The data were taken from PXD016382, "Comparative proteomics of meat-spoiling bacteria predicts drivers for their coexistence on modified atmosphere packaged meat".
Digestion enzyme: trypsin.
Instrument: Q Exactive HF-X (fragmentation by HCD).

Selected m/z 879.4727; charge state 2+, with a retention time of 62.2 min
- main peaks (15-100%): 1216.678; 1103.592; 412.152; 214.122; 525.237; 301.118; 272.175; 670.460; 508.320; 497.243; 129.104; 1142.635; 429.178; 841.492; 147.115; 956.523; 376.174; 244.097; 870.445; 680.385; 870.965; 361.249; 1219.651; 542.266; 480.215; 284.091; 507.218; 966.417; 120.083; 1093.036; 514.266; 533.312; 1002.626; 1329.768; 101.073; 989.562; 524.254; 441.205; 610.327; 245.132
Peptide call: QGDQIIFDGYIFTIK
Assignment confidence: very high, 99%
Mods: none
Calculated mass: 1756.9036 Da
Explained intensity: 60%
Backbone bonds with an ion: 9 of 14
Organism: Brochothrix thermosphacta
Peak annotations: 101.073 a1 | 120.083 imm(F) | 129.104 y1-H2O | 147.115 y1 | 244.097 DQ internal | 284.091 b3-NH3 | 301.118 b3 | 361.249 y3 | 412.152 b4-NH3 | 429.178 b4 | 508.320 y4 | 514.266 a5 | 524.254 b5-H2O | 525.237 b5-NH3 | 542.266 b5 | 841.492 y7 | 870.965 precursor-NH3++ | 956.523 y8 | 1103.592 y9 | 1216.678 y10 | 1329.768 y11